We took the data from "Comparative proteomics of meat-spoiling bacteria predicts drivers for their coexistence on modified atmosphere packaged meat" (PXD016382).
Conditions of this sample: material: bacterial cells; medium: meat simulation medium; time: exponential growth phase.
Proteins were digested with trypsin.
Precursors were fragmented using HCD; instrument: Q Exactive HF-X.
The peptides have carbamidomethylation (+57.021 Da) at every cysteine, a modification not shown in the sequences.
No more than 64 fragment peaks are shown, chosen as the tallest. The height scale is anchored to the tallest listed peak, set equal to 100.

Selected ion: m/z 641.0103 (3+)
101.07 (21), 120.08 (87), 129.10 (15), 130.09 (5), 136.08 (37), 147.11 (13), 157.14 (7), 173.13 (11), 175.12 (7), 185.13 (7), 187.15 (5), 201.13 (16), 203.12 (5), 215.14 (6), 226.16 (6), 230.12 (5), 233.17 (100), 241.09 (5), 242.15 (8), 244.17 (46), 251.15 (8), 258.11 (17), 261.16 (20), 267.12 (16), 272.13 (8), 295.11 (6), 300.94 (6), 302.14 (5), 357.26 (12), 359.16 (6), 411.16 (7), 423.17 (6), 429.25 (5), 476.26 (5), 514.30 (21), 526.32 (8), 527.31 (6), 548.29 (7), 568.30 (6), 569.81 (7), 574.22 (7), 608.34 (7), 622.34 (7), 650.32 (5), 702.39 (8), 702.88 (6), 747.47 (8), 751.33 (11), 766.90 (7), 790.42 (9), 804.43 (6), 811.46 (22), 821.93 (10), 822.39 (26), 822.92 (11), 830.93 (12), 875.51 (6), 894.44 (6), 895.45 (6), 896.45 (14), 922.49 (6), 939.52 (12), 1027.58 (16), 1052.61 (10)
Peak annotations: {"y1 +K": 147.11, "y2 +P": 244.17, "y3 +L": 357.26, "y7": 811.46, "y8 +Q": 939.52, "y9 +L": 1052.61, "y10 2+ +Y": 608.34, "y12 2+ +TS": 702.39, "y13 2+ +E": 766.90, "y14 2+ +Q": 830.93, "b2 +FI": 261.16, "y1-H2O": 129.10, "y1-NH3": 130.09, "y2-H2O": 226.16, "y8-NH3": 922.49, "y14-H2O 2+": 821.93, "a2": 233.17, "int(QE-CO)": 230.12, "int(IQ)": 242.15, "int(LH)": 251.15, "int(QE)": 258.11, "int(QET)": 359.16, "Q immonium": 101.07, "F immonium": 120.08, "Y immonium": 136.08}
Ranked matches:
#1 FIQETSYLQGM[+15.9949]LHLPK | high, 99%
PTMs: oxidation on M11 | Molecular formula: C88H137N21O25S | Precursor error: +14.3 ppm | Share of listed intensity explained: 60% | Bond coverage: 10 of 15 | Protein match: Class I SAM-dependent methyltransferase (RAK27_16390, A0AAW9JX71) | Location: 263-278 | Measured neutral mass: 1920.009 Da | Residues whose order the peaks leave open: F1-I2, T5-S6, G10-H13